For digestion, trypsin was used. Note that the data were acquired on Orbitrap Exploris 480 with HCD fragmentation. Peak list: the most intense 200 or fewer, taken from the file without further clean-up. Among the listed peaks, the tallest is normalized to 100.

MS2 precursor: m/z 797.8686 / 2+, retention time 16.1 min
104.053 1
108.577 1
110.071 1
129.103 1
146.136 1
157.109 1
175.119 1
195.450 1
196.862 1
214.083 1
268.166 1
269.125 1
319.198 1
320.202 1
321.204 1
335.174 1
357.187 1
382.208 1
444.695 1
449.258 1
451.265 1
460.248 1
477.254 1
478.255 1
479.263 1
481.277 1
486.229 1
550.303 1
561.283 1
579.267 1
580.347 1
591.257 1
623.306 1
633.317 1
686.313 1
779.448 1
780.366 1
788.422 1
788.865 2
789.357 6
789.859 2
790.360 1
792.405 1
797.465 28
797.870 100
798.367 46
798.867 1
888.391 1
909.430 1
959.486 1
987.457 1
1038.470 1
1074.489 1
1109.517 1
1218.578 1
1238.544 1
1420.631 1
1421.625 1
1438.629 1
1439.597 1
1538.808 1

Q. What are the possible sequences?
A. RAEEAEMAVSGSMAR (prob. 0.99)

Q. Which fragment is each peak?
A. Imm-M 104.053, y1-H2O 157.109, y1 175.119, b3 357.187, b8(2+) 444.695, b4 486.229, y6-NH3 591.257, b6 686.313, precursor-H2O(2+) 788.865, precursor-NH3(2+) 789.357, precursor-NH3(2+) isotope 789.859, precursor-NH3(2+) 2nd isotope 790.360, precursor(2+) 797.870, precursor(2+) isotope 798.367, precursor(2+) 2nd isotope 798.867, b8 888.391, y9 909.430, b9 987.457, y10 1038.470, b10 1074.489, y11 1109.517, y12 1238.544, b14 1420.631, b14 isotope 1421.625, y14 1438.629

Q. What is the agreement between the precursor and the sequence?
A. The error is -0.8 ppm, given a calculated m/z of 797.8692.

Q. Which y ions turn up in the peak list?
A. y1, y9, y10, y11, y12 and y14.

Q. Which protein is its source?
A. Uncharacterized protein (Amuc_0231, B2UMC5), residues 376 to 390.